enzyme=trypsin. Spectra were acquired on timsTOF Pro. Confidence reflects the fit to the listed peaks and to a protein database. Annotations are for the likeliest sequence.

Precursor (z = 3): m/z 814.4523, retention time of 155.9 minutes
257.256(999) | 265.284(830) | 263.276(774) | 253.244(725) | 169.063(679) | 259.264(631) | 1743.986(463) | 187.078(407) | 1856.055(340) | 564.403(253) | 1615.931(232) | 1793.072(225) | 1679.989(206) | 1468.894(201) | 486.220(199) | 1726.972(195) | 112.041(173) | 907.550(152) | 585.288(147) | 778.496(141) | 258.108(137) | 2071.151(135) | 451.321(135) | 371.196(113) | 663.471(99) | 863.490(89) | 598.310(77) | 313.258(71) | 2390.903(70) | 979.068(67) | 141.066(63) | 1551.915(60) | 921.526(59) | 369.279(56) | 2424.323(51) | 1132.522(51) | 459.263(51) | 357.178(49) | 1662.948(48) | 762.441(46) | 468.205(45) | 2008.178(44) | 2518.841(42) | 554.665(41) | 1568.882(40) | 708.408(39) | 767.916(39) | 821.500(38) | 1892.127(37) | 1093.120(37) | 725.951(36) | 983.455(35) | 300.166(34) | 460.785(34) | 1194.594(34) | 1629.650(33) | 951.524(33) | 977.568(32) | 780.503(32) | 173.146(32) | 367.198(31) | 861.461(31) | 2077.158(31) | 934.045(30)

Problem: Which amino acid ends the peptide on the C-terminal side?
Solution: K, lysine.

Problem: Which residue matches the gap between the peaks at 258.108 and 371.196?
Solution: Observed 113.088, residue mass 113.084, matched to leucine or isoleucine (L/I).

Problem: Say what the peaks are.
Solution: 169.063 is b2-H2O; 1743.986 is y9; 564.403 is y2; 1615.931 is y8; 1793.072 is y10-CH4SO; 1679.989 is y9-CH4SO; 1468.894 is y7; 486.220 is b5; 1726.972 is y9-NH3; 907.550 is y5; 585.288 is b6; 778.496 is y4; 258.108 is b3; 2071.151 is y12; 451.321 is y1; 371.196 is b4; 663.471 is y3; 863.490 is y9-H2O++; 357.178 is internal-GALD; 468.205 is b5-H2O; 708.408 is internal-QM(ox)K(tmtpro); 767.916 is b11++; 1892.127 is y11-CH4SO; 725.951 is y7-H2O++

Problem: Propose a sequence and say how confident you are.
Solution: (ac)-SGALDVLQM(ox)K(tmtpro)EEDVLK(tmtpro), probability 0.99

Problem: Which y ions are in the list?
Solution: y1, y2, y3, y4, y5, y7, y8, y9 and y12.